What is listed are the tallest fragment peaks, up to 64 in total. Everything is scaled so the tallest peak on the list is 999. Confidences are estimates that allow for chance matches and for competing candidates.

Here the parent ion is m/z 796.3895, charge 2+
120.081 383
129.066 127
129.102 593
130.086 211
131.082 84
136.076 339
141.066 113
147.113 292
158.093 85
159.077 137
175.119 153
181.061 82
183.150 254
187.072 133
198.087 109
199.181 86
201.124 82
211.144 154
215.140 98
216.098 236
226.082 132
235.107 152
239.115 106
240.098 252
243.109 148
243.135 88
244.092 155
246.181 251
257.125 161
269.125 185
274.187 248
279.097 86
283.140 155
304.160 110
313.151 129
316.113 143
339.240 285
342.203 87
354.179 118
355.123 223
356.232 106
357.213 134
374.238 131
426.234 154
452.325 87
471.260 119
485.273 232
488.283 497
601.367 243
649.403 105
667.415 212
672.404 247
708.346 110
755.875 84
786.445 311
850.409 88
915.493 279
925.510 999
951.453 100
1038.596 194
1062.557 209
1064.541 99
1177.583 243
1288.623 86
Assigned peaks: 147.11 is y1 +K | 246.18 is y2 +V | 374.24 is y3 +Q | 488.28 is y4 +N | 601.37 is y5 +L | 672.40 is y6 +A | 786.45 is y7 +N | 915.49 is y8 +E | 1062.56 is y9 +F | 1177.58 is y10 +D | 159.08 is b2 +AS | 129.10 is y1-18 | 130.09 is y1-17 | 356.23 is y3-18 | 357.21 is y3-17 | 471.26 is y4-17 | 1288.62 is y11-17 | 708.35 is y12-18^2 | 141.07 is b2-18 | 269.13 is b3-18 | 131.08 is a2 | 120.08 is imm(F)
Proposed sequence: ASQQDFENALNQVK, high, 99%
Mods: none; Molecular formula: C67H106N20O25; Calculated monoisotopic mass: 1590.7638 Da; Mass error: +0.4 ppm; Backbone bonds with an ion: 11 of 13; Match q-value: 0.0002; Protein match: Enoyl-CoA delta isomerase 2 (Eci2, Q9WUR2); Protein's organism: Mus musculus; Neutral mass: 1590.764 Da; Residues whose order the peaks leave open: A1-S2

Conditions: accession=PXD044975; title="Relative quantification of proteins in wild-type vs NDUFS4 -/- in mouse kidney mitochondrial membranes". Material from Mus musculus was analysed. Sample conditions: material: kidney mitochondrial membranes; genotype: Ndufs4 knockout (-/-); health: Leigh syndrome model; time: age 4-5 weeks. Digestion enzyme: trypsin. MS2 spectra: HCD, acquired on Q Exactive HF.